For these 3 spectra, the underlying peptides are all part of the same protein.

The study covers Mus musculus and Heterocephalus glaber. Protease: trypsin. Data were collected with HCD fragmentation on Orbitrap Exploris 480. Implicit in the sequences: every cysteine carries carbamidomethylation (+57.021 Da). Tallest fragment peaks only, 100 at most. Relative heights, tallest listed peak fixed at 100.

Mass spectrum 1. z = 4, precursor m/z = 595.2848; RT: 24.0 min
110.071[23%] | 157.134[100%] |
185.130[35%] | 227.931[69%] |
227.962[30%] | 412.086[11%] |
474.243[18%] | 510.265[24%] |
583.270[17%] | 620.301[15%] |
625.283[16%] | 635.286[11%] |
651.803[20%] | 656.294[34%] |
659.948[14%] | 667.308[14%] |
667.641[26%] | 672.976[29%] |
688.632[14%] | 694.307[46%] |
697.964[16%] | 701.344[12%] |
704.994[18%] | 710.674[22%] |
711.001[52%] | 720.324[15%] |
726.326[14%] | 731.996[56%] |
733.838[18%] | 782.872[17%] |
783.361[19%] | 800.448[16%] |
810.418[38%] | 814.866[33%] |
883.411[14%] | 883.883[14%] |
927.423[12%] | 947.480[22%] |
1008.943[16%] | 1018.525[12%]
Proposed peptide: ALLNNSHYYHM[Oxidation]AHGKDFTSR
Probability: 99%
Peaks accounted for: {"imm H": 110.071, "a2": 157.134, "b2": 185.130, "y8 2+": 474.243, "y4": 510.265, "y10 2+": 583.270, "y5": 625.283, "y11 2+": 651.803, "y16 3+": 656.294, "y17 3+": 694.307, "y18 3+": 731.996, "y13-CH4SO 2+": 782.872, "y7": 810.418, "y13 2+": 814.866, "y14 2+": 883.411, "y8": 947.480, "y9": 1018.525}

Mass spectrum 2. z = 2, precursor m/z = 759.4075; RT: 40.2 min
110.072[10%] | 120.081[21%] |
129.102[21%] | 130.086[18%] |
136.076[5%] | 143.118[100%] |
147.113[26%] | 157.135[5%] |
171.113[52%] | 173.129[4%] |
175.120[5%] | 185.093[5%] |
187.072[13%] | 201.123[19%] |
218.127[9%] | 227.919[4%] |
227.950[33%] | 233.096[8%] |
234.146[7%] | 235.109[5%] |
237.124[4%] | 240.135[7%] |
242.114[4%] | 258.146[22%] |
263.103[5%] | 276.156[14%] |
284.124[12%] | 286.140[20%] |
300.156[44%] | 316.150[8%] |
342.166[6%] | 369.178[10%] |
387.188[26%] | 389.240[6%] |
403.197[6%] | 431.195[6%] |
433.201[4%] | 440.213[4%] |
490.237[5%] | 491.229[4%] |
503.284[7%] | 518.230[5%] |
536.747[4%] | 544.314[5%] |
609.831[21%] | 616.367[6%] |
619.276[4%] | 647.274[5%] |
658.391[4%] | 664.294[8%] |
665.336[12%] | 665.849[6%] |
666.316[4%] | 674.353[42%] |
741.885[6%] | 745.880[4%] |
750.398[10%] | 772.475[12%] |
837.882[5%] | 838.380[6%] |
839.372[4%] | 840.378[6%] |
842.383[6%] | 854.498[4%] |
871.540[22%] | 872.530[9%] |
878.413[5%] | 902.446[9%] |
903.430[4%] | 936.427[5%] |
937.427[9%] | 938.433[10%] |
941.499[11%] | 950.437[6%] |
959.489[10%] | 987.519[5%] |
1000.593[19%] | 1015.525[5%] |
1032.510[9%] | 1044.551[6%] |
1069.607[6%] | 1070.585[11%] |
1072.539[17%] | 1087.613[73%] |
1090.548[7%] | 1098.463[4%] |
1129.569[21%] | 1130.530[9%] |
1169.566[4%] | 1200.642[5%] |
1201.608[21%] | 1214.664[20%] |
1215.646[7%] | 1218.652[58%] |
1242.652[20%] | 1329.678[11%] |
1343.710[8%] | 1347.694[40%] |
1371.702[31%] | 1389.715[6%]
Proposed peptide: GIEMSEVRLNLEK
Probability: 99%
Peaks accounted for: {"y1-H2O": 129.102, "y1-NH3": 130.086, "a2": 143.118, "y1": 147.113, "b2": 171.113, "y2-H2O": 258.146, "y2": 276.156, "b3": 300.156, "int. SEV": 316.150, "y3": 389.240, "b4": 431.195, "a5": 490.237, "y4": 503.284, "b5": 518.230, "y9 2+": 544.314, "y10 2+": 609.831, "y5": 616.367, "a6": 619.276, "b6": 647.274, "y11 2+": 674.353, "prec-H2O 2+": 750.398, "y6": 772.475, "y7": 871.540, "b8": 902.446, "b9": 1015.525, "y9-H2O": 1069.607, "y9-NH3": 1070.585, "y9": 1087.613, "b10": 1129.569, "y10-H2O": 1200.642, "a11": 1214.664, "y10": 1218.652, "b11": 1242.652, "y11-H2O": 1329.678, "a12": 1343.710, "y11": 1347.694, "b12": 1371.702}

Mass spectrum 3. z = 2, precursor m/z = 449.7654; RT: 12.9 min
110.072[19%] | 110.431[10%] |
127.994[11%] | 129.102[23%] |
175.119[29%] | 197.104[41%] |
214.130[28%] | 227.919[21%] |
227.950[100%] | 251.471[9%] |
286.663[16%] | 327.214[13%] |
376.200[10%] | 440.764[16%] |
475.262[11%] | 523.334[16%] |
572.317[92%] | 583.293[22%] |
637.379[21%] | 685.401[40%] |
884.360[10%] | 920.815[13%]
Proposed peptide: GRIPVNSR
Probability: 99%
Peaks accounted for: {"y1": 175.119, "b2-NH3": 197.104, "b2": 214.130, "y5 2+": 286.663, "b3": 327.214, "y3": 376.200, "prec-H2O 2+": 440.764, "y4": 475.262, "b5": 523.334, "y5": 572.317, "b6": 637.379, "y6": 685.401}

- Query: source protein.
  Dihydrolipoyl dehydrogenase (DLD, G5C2C6, Heterocephalus glaber).

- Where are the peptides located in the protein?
  ALLNNSHYYHMAHGKDFTSR (90-109), GIEMSEVRLNLEK (110-122), GRIPVNSR (335-342).

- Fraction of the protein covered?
  They cover 8% of the protein, 41 of its 509 residues.